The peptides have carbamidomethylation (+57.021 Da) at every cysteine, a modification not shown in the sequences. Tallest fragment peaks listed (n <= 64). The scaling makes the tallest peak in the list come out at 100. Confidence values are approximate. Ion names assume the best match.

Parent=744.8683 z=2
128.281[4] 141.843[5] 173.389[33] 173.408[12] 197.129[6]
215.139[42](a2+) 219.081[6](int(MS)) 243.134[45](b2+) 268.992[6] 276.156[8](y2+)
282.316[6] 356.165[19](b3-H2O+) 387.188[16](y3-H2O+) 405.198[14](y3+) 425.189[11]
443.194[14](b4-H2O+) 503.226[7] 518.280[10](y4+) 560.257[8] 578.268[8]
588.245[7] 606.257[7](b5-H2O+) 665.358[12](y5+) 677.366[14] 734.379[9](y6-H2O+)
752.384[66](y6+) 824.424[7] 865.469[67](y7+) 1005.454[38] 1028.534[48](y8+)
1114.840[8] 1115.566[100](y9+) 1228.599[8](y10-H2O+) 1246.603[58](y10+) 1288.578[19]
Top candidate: ELMSYLSFLEEK
Confidence: confident
Modifications: none
Calculated mass: 1487.7218 Da
Mass error: +0.2 ppm
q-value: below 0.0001
Protein: Adenylosuccinate synthetase (purA, A0A0D8FY96)
Species: Ferrimicrobium acidiphilum
Precursor neutral mass: 1487.722 Da
Order taken from the database: E1-L2, E11-K12

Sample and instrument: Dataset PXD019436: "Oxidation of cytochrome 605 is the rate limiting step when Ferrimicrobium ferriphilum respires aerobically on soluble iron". Organism(s): Ferrimicrobium acidiphilum DSM 19497. Conditions of this sample: run type: fraction series; strain: DSM 19497; material: cells; fraction: basic reverse phase fraction 01. Digest: trypsin. Mass spectrometer Orbitrap Fusion, fragmentation HCD.